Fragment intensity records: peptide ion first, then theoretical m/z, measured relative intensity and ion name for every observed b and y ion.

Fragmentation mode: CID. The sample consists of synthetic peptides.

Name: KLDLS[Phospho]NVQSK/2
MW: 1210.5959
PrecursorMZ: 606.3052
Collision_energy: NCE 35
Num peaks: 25
234.145 45 y2+
242.186 29 b2+
288.161 19 y5++
319.151 1 b5++
357.213 73 b3+
362.203 45 y3+
376.173 9 b6++
425.707 8 b7++
428.202 5 y7++
461.272 26 y4+
470.297 65 b4+
485.716 15 y8++
489.736 15 b8++
533.252 9 b9++
542.258 66 y9++
575.315 100 y5+
637.296 10 b5+
742.313 55 y6+
751.339 10 b6+
850.407 41 b7+
855.397 57 y7+
970.424 64 y8+
978.466 53 b8+
1065.498 18 b9+
1083.508 44 y9+

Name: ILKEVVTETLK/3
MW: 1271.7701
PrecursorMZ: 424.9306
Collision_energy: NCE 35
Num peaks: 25
130.602 1 y2++
147.113 2 y1+
227.175 12 b2+
242.660 2 b4++
260.197 1 y2+
292.194 5 b5++
296.171 21 y5++
341.729 42 b6++
345.705 11 y6++
355.270 1 b3+
361.245 9 y3+
392.252 8 b7++
395.239 1 y7++
456.774 4 b8++
484.313 2 b4+
490.287 19 y4+
507.298 1 b9++
523.808 89 y9++
563.840 3 b10++
580.350 69 y10++
583.381 26 b5+
591.335 100 y5+
682.450 13 b6+
690.403 8 y6+
918.514 2 y8+

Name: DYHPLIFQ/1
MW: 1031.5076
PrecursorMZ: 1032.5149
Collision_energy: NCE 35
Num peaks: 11
294.145 2 y2+
407.229 2 y3+
416.156 22 b3+
513.209 3 b4+
520.313 1 y4+
617.366 69 y5+
626.293 34 b5+
739.377 100 b6+
754.425 14 y6+
886.446 95 b7+
917.488 18 y7+

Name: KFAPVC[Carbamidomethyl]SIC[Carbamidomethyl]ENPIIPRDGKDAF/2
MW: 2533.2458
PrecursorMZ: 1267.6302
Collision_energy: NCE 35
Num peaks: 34
537.267 5 y5+
543.329 2 b5+
652.294 2 y6+
703.360 1 b6+
758.868 2 b13++
790.392 2 b7+
808.395 2 y7+
903.476 5 b8+
905.448 100 y8+
996.469 2 y17++
999.500 9 b17++
1018.532 17 y9+
1028.011 1 b18++
1063.506 3 b9+
1092.059 8 b19++
1094.530 25 y19++
1130.048 15 y20++
1131.616 6 y10+
1149.572 52 b20++
1185.091 15 b21++
1192.549 11 b10+
1203.583 17 y21++
1228.668 31 y11+
1306.592 15 b11+
1342.711 15 y12+
1471.754 4 y13+
1516.729 10 b13+
1629.813 50 b14+
1631.785 15 y14+
1744.869 3 y15+
1831.901 5 y16+
1882.967 2 b16+
1991.931 5 y17+
1997.994 10 b17+

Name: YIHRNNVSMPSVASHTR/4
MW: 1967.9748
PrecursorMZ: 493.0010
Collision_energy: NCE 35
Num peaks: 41
175.119 1 y1+
207.610 2 b3++
250.632 7 y4++
276.167 5 y2+
277.155 7 b2+
286.151 9 y5++
335.685 2 y6++
342.682 2 b5++
379.201 3 y7++
391.201 2 y11+++
399.704 12 b6++
404.870 1 b10+++
413.226 8 y3+
414.214 7 b3+
427.728 44 y8++
429.215 6 y12+++
433.880 5 b11+++
449.238 34 b7++
466.903 3 b12+++
467.230 2 y13+++
500.258 13 y4+
519.263 9 y14+++
536.764 24 y10++
558.274 14 b9++
565.279 100 b15+++
571.295 23 y5+
586.298 4 y11++
602.644 6 y16+++
606.801 5 b10++
643.320 2 y12++
650.317 18 b11++
670.363 5 y6+
684.358 1 b5+
700.341 10 y13++
735.370 5 b13++
757.395 4 y7+
778.886 1 b14++
798.401 1 b6+
854.448 9 y8+
897.469 1 b7+
1115.542 2 b9+

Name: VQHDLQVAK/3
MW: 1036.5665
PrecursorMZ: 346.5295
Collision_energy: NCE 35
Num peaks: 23
147.113 22 y1+
159.113 22 y3++
183.100 11 b3++
218.150 22 y2+
223.142 8 y4++
228.134 8 b2+
240.614 30 b4++
279.684 16 y5++
297.156 19 b5++
317.218 100 y3+
337.198 16 y6++
361.185 41 b6++
365.193 19 b3+
405.727 54 y7++
410.719 16 b7++
445.277 59 y4+
446.238 27 b8++
469.756 41 y8++
480.220 35 b4+
558.361 8 y5+
593.304 14 b5+
673.388 3 y6+
721.363 8 b6+

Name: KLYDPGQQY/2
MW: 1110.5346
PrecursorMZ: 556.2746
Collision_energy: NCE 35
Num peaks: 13
182.081 11 y1+
242.186 2 b2+
310.140 14 y2+
401.708 6 b7++
405.250 33 b3+
465.738 35 b8++
520.277 100 b4+
592.273 86 y5+
674.351 4 b6+
707.299 38 y6+
802.409 36 b7+
870.363 4 y7+
930.468 36 b8+

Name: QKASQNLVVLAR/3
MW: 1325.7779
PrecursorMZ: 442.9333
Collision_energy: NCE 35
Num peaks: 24
129.084 6 b2++
175.119 1 y1+
229.658 8 y4++
246.156 8 y2+
279.192 11 y5++
328.198 2 b3+
329.169 4 b6++
335.734 2 y6++
359.240 22 y3+
385.711 95 b7++
392.756 1 y7++
415.230 2 b4+
435.246 100 b8++
458.309 98 y4+
484.780 21 b9++
535.819 1 y10++
541.322 9 b10++
543.289 3 b5+
557.377 73 y5+
576.840 2 b11++
657.331 8 b6+
670.461 2 y6+
770.416 11 b7+
869.484 5 b8+

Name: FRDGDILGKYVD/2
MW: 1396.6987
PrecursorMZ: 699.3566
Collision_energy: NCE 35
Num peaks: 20
304.177 5 b2+
396.177 4 y3+
419.204 9 b3+
476.225 1 b4+
501.772 11 b9++
524.271 5 y4+
547.772 2 y10++
581.293 14 y5+
583.304 100 b10++
591.252 44 b5+
625.822 3 y11++
632.838 98 b11++
704.336 12 b6+
807.461 15 y7+
817.420 69 b7+
874.442 27 b8+
979.509 6 y9+
1002.537 57 b9+
1094.536 4 y10+
1165.600 2 b10+

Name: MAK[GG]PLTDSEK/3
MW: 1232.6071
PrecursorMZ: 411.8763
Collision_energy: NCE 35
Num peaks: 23
147.113 5 y1+
203.085 13 b2+
223.115 7 b3++
239.611 2 y4++
271.641 6 b4++
276.155 1 y2+
290.135 20 y5++
328.183 60 b5++
363.187 13 y3+
378.707 39 b6++
395.203 31 y7++
436.221 7 b7++
445.223 33 b3+
478.214 36 y4+
479.737 9 b8++
516.272 45 y8++
544.258 8 b9++
551.791 100 y9++
579.262 56 y5+
655.360 9 b5+
692.346 3 y6+
756.407 1 b6+
789.399 6 y7+

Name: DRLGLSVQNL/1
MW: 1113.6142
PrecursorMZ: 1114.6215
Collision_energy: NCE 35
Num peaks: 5
741.425 1 b7+
843.493 1 y8+
869.484 4 b8+
983.527 16 b9+
999.595 100 y9+

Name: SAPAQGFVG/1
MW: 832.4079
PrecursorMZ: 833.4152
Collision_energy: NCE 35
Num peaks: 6
455.225 3 b5+
507.256 6 y5+
512.246 2 b6+
659.315 24 b7+
675.346 100 y7+
758.383 48 b8+

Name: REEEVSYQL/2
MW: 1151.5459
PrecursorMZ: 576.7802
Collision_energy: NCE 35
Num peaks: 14
260.160 22 y2+
365.672 2 b6++
415.194 3 b3+
423.224 11 y3+
447.204 21 b7++
510.256 31 y4+
511.233 100 b8++
544.236 10 b4+
609.324 5 y5+
643.305 84 b5+
730.337 53 b6+
738.367 1 y6+
893.400 54 b7+
1021.458 18 b8+